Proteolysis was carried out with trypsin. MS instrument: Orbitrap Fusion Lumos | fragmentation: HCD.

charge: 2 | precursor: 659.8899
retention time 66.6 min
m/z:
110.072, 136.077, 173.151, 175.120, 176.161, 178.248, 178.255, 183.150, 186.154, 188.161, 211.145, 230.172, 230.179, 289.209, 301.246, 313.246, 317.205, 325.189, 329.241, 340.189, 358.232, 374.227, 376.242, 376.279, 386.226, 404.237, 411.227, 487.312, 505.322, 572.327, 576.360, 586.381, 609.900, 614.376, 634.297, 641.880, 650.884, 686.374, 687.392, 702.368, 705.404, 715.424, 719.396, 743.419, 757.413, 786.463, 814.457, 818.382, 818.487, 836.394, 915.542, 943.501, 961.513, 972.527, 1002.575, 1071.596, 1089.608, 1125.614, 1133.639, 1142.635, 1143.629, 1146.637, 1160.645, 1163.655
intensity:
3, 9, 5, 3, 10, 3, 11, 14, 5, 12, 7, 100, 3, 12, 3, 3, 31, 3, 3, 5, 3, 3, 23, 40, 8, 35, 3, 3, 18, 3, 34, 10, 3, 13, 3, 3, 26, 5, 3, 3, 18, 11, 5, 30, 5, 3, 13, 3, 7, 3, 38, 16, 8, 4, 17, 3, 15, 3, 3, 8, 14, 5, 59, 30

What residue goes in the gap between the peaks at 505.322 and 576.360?
For a gap of 71.038, the match is alanine (A), with residue mass 71.037.

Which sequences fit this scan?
{"[+229.1629]-SSPLEAEK[+229.1629]": "near certain"}

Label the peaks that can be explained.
{"183.15": "internal-PL-CO", "211.15": "internal-PL", "230.17": "cleaved tag", "289.21": "a1", "317.21": "b1", "340.19": "internal-PLE", "376.24": "a2", "376.28": "y1", "386.23": "b2-H2O", "404.24": "b2", "411.23": "internal-PLEA", "487.31": "y2-H2O", "505.32": "y2", "576.36": "y3", "586.38": "a4", "614.38": "b4", "650.88": "p-H2O 2+", "687.39": "y4-H2O", "705.40": "y4", "715.42": "a5", "743.42": "b5", "786.46": "a6", "814.46": "b6", "818.49": "y5", "915.54": "y6", "943.50": "b7", "1002.58": "y7"}